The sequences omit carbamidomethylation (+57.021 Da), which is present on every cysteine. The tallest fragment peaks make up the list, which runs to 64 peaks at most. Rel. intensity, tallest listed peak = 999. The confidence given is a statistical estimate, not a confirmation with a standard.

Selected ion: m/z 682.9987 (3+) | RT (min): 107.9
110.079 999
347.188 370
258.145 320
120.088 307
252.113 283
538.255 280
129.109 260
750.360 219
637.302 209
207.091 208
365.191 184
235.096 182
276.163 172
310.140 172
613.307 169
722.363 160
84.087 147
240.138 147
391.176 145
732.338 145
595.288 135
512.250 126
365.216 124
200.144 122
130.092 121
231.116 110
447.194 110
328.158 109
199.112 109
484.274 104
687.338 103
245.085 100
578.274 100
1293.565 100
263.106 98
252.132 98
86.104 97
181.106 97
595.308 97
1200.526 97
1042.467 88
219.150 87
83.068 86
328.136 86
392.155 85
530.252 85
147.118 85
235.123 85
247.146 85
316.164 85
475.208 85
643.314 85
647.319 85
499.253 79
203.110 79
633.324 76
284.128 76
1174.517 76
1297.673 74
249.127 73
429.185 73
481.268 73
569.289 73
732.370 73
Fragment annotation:
147.118	y1+ +K
276.163	y2+ +E
391.176	y3+ +D
538.255	y4+ +F
637.302	y5+ +V
1297.673	y11+
252.113	b2+ +HN
365.191	b3+ +L
512.250	b4+ +F
613.307	b5+ +T
750.360	b6+ +H
258.145	y2-H2O+
347.188	b3-H2O+
595.308	b5-H2O+
732.370	b6-H2O+
530.252	b9-H2O++
1293.565	b11-H2O+
647.319	b11-H2O++
722.363	a6+
Shortlist: {"HNLFTHPTEFSVVFDEK": 0.99}
Mass error: -5.1 ppm
Share of listed intensity explained: 35%
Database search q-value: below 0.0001
Measured neutral mass: 2045.974 Da
Order not fixed by the main ion series: H1-N2, P7-V12

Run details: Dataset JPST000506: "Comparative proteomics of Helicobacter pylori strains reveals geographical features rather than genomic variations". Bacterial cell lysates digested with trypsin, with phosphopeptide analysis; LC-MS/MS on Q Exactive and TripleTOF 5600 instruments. Experimental condition: organism: Helicobacter pylori. Digestion enzyme: trypsin.